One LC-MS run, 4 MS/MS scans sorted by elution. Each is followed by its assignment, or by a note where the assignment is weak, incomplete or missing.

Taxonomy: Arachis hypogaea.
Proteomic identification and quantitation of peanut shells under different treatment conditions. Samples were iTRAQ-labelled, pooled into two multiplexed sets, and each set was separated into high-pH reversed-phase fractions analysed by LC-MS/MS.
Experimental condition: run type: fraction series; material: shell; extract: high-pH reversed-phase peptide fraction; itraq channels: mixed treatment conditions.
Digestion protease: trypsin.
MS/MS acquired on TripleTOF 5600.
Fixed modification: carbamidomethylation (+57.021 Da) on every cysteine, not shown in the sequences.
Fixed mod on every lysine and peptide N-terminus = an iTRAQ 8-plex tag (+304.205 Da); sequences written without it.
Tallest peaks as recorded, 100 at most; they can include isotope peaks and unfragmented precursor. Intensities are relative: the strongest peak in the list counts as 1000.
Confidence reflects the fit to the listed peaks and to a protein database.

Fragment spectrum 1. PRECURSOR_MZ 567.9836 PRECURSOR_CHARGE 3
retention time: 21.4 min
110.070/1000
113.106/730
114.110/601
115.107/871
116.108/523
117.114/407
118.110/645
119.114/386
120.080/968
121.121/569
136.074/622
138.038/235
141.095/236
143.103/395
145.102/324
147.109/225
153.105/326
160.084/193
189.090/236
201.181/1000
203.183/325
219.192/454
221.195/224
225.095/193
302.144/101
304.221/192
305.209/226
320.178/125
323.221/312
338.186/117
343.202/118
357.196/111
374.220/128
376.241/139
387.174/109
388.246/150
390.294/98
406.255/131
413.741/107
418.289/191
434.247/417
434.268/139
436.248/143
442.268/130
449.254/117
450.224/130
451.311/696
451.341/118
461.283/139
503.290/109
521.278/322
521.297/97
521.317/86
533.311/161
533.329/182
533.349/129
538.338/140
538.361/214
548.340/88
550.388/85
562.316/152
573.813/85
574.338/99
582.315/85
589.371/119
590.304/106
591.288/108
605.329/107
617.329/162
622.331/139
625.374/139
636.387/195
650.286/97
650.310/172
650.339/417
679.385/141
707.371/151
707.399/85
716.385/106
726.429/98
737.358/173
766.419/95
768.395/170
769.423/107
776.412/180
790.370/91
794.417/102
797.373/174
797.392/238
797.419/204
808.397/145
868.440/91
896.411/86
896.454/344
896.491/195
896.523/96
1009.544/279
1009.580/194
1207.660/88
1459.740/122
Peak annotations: nothing assigned
Interpretation: unidentified

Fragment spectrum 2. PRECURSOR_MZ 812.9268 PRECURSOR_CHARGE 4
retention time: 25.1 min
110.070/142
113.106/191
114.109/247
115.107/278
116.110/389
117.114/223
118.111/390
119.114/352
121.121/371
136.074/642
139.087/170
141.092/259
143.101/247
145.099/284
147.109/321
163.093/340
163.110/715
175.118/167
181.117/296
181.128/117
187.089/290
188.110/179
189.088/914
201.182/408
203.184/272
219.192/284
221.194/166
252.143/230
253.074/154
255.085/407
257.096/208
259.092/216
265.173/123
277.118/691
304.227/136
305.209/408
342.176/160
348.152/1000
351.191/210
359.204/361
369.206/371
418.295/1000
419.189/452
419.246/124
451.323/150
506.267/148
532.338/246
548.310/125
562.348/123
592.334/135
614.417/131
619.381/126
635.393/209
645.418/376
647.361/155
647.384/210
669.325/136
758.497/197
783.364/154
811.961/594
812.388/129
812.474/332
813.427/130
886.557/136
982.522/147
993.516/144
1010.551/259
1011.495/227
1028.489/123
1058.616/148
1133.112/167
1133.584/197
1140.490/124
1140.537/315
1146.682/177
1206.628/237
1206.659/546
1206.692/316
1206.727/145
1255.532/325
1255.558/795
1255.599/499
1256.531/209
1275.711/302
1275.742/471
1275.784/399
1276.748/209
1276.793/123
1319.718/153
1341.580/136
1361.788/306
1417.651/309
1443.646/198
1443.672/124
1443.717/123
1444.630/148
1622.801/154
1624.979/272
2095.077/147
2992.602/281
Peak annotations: nothing assigned
Interpretation: no reliable match

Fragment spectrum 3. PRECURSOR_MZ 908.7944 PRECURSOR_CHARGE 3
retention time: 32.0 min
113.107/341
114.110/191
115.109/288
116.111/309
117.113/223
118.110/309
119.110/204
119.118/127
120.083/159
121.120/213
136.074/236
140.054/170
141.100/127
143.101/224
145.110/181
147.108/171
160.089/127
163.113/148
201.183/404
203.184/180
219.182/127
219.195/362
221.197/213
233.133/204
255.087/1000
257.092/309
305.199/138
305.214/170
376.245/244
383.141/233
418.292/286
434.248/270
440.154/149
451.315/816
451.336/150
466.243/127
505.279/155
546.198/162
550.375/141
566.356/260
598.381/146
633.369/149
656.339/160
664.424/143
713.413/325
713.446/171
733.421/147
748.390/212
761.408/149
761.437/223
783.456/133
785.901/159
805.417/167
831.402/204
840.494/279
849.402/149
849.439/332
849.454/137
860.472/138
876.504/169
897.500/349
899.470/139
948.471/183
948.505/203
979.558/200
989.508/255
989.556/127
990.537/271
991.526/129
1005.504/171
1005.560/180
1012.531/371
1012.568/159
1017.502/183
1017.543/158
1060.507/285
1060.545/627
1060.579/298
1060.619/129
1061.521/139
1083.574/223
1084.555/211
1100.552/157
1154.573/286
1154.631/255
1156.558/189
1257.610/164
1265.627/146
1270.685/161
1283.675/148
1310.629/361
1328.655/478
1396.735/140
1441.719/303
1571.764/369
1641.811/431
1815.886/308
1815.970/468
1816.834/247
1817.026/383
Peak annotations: nothing assigned
Interpretation: no peptide assigned

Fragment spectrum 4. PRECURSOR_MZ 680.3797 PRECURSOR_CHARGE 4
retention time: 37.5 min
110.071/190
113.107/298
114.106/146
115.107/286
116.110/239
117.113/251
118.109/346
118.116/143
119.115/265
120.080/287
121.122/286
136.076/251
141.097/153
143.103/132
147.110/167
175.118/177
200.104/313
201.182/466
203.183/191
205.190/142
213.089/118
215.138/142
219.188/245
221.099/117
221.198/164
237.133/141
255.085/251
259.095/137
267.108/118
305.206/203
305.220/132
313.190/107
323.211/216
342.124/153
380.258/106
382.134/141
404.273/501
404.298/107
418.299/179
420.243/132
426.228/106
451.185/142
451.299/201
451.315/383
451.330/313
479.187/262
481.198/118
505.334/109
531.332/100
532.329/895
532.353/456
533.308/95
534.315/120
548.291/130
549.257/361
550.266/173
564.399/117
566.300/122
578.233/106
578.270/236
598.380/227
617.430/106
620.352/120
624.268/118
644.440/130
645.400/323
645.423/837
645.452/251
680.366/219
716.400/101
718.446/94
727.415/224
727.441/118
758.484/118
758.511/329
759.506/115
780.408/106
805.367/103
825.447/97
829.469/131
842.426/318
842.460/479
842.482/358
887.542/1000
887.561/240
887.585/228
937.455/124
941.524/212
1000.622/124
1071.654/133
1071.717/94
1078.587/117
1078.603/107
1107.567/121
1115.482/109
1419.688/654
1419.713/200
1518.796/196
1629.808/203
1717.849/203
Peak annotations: nothing assigned
Interpretation: unassigned